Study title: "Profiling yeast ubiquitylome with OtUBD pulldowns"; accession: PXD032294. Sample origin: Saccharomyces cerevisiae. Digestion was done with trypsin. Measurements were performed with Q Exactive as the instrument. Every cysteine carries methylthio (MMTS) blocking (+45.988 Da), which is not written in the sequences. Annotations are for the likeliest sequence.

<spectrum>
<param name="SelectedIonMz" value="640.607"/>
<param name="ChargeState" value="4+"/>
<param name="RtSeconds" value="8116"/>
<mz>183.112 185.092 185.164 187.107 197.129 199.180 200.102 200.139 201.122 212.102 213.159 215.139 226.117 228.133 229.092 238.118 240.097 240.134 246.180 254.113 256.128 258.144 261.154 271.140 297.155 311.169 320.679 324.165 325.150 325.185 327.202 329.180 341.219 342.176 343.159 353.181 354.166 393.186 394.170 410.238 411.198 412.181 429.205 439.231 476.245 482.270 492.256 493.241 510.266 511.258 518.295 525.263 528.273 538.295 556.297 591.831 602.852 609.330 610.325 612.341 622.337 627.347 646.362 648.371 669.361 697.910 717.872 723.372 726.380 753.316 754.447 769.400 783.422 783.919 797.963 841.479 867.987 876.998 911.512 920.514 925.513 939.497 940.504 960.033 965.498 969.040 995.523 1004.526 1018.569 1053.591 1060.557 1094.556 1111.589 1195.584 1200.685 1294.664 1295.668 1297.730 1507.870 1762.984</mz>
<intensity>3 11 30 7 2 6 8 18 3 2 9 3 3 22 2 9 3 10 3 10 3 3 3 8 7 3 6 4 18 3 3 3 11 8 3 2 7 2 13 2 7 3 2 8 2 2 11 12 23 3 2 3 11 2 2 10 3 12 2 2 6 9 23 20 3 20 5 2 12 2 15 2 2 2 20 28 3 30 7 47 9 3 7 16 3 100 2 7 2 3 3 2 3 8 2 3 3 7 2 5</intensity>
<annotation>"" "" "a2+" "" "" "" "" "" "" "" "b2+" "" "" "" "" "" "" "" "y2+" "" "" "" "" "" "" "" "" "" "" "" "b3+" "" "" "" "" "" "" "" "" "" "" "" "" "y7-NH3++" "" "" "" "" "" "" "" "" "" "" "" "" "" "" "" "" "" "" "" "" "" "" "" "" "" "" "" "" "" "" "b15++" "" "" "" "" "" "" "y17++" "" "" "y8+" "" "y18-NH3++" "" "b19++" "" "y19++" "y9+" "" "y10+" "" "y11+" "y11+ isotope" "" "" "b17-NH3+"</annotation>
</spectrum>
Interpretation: VINLIEGGKDIIVTEANKQDYVK (90%)
Mods: none
Chemical formula: C114H191N29O37
Calculated monoisotopic mass: 2558.3956 Da
Source protein: E3 ubiquitin-protein ligase TOM1 (TOM1, Q03280)
Position in protein: 3080-3102
Protein's organism: Saccharomyces cerevisiae